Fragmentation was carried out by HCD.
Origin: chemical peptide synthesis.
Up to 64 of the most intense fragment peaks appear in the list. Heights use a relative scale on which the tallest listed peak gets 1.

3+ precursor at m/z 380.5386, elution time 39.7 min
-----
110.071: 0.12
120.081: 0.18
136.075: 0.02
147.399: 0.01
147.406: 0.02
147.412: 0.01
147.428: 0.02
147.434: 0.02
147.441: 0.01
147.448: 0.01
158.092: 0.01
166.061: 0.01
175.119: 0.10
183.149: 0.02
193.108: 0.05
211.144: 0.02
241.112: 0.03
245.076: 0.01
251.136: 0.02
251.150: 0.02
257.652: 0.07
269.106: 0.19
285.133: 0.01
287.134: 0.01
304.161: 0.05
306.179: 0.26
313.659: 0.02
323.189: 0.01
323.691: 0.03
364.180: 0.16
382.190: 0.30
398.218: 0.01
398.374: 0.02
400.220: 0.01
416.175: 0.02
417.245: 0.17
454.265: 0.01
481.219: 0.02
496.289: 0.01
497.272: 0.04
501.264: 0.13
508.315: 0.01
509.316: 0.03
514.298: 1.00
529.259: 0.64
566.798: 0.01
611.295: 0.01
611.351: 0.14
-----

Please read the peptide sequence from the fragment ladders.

With m/z 380.5386 and charge 3+, the precursor has a neutral mass of 1138.594 Da.

The y series is read from the C-terminus and starts from water plus a proton (19.018):
y1 175.119: +156.101 = R
y2 304.161: +129.042 = E
y3 417.245: +113.084 = L/I
y4 514.298: +97.053 = P
y5 611.351: +97.053 = P
MH+ exceeds the last y ion by 528.25, corresponding to residues not identified by this step

b ladder from the N-terminus, baseline proton = 1.007:
b2 269.106: +268.099 = a gap that fits H + M (order open)
b3 382.190: +113.084 = L/I
b4 529.259: +147.069 = F

Partial sequence: [gap 268.099]LFPPLER. Any L could be I.

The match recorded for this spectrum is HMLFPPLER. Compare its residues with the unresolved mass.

268.099 = HM (calculated 268.099)
Calculated mass 1138.596 Da; observed 1138.594 Da.

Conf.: high
Fragment annotation: y(4) = 514.30, b(4) = 529.26, b(3) = 382.19, y(5)++ = 306.18, b(2) = 269.11, F immonium = 120.08, y(3) = 417.25, b(3)-H2O = 364.18, y(5) = 611.35, a(4) = 501.26, H immonium = 110.07, y(1) = 175.12, y(4)++ = 257.65, y(2) = 304.16, y(4)-NH3 = 497.27, a(2) = 241.11, internal PL = 211.14, b(5)++ = 313.66, internal PL-CO = 183.15, y(4)-H2O = 496.29, y(2)-NH3 = 287.13, y(1)-NH3 = 158.09, y(3)-NH3 = 400.22